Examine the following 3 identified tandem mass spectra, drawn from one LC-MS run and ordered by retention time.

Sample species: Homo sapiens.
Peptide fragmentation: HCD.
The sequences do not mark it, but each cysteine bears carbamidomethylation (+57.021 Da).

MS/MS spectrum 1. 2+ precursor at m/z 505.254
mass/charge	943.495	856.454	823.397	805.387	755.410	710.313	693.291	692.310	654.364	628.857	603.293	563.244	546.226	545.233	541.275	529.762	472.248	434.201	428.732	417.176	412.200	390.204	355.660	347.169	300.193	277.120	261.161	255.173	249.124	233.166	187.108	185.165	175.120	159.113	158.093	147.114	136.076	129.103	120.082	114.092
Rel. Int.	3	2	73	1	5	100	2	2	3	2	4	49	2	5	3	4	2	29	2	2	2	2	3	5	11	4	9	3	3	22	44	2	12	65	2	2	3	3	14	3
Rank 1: SVIFESGDR - high
Share of listed intensity explained: 91%
Backbone bonds with an ion: 6 of 8
Organism: Homo sapiens
Fragment assignments:
120.082,immonium F
158.093,y(1)-NH3
159.113,a(2)
175.120,y(1)
187.108,b(2)
233.166,int. IF-CO
249.124,int. FE-CO
261.161,int. IF
277.120,int. FE
300.193,b(3)
347.169,y(3)
355.660,y(6)^2+
390.204,int. IFE
412.200,y(7)^2+
417.176,y(4)-NH3
434.201,y(4)
545.233,y(5)-H2O
563.244,y(5)
693.291,y(6)-NH3
710.313,y(6)
805.387,y(7)-H2O
823.397,y(7)

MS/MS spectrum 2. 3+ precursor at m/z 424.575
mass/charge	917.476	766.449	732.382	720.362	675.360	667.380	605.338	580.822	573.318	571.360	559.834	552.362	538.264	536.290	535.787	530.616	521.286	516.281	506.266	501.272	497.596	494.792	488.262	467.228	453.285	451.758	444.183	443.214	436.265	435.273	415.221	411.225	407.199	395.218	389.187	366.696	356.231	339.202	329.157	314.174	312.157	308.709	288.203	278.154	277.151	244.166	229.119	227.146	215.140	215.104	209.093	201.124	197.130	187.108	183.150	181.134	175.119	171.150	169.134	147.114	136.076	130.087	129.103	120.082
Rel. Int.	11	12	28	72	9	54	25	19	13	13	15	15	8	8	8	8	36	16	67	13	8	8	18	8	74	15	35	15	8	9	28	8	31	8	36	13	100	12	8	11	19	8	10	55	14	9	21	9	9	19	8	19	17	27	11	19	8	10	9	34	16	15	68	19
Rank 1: KQVPVDVVEMK - high
Share of listed intensity explained: 62%
Backbone bonds with an ion: 8 of 10
Organism: Homo sapiens
Fragment assignments:
129.103,y(1)-H2O
130.087,y(1)-NH3
147.114,y(1)
169.134,int. VP-CO
187.108,int. VD-CO
197.130,int. VP
201.124,int. VE-CO
215.104,int. VD
227.146,b(4)^2+
229.119,int. VE
278.154,y(2)
312.157,int. PVD
314.174,int. VDV
339.202,b(3)-NH3
356.231,b(3)
389.187,y(3)-H2O
407.199,y(3)
411.225,int. VPVD
435.273,b(4)-H2O
443.214,int. DVVE
453.285,b(4)
506.266,y(4)
605.338,y(5)
667.380,b(6)
720.362,y(6)
766.449,b(7)

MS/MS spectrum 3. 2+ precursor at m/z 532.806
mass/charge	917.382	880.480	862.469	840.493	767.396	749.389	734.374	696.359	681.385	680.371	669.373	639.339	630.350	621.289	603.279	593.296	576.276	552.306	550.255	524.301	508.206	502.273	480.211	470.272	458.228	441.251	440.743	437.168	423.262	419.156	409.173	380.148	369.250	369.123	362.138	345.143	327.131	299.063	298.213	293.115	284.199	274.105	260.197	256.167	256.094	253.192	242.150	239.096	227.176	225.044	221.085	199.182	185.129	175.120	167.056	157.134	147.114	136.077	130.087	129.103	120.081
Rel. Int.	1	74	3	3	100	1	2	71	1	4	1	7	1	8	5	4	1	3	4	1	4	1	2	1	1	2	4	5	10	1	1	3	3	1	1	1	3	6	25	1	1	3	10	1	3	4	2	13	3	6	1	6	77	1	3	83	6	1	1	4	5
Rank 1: ALLAGSEYLK - high
Share of listed intensity explained: 84%
Backbone bonds with an ion: 8 of 9
Organism: Homo sapiens
Fragment assignments:
129.103,y(1)-H2O
130.087,y(1)-NH3
136.077,immonium Y
147.114,y(1)
157.134,a(2)
185.129,b(2)
199.182,int. LL-CO
227.176,int. LL
242.150,int. LAG
256.094,int. GSE-H2O
260.197,y(2)
274.105,int. GSE
293.115,int. EY
298.213,b(3)
345.143,int. AGSE
362.138,int. SEY-H2O
369.250,b(4)
380.148,int. SEY
423.262,y(3)
437.168,int. GSEY
440.743,y(8)^2+
552.306,y(4)
639.339,y(5)
696.359,y(6)
749.389,y(7)-H2O
767.396,y(7)
862.469,y(8)-H2O
880.480,y(8)